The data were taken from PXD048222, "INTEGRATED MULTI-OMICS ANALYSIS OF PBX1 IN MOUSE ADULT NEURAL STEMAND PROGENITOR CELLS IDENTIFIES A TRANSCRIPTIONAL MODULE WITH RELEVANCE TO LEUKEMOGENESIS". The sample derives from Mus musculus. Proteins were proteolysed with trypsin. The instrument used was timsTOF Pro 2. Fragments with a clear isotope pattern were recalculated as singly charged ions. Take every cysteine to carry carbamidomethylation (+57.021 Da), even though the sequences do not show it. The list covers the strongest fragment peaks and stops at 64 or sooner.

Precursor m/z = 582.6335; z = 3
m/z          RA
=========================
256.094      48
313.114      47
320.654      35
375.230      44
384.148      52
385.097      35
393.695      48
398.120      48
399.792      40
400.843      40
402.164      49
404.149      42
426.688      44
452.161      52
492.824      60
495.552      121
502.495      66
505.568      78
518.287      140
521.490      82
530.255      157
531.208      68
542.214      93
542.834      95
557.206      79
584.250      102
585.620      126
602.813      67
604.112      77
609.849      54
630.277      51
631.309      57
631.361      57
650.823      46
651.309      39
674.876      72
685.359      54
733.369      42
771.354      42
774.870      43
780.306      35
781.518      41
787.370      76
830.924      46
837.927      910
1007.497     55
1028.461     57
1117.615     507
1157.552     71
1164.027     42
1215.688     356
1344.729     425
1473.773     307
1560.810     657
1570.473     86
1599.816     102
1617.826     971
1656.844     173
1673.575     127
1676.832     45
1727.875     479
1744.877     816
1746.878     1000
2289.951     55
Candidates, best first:
1. AGGSEEVRPTMLSQVGK (99%)
Mods: none | Chemical formula: C72H124N22O26S | Error: +0.5 ppm | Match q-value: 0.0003 | Species: Mus musculus
Peak annotations: 518.29 [y5], 1215.69 [y11], 1344.73 [y12], 1473.77 [y13], 1560.81 [y14], 1617.83 [y15], 837.93 [y16++], 402.16 [b5], 531.21 [b6], 630.28 [b7], 393.70 [b8++], 1599.82 [y15-H2O], 1656.84 [y16-H2O], 384.15 [b5-H2O]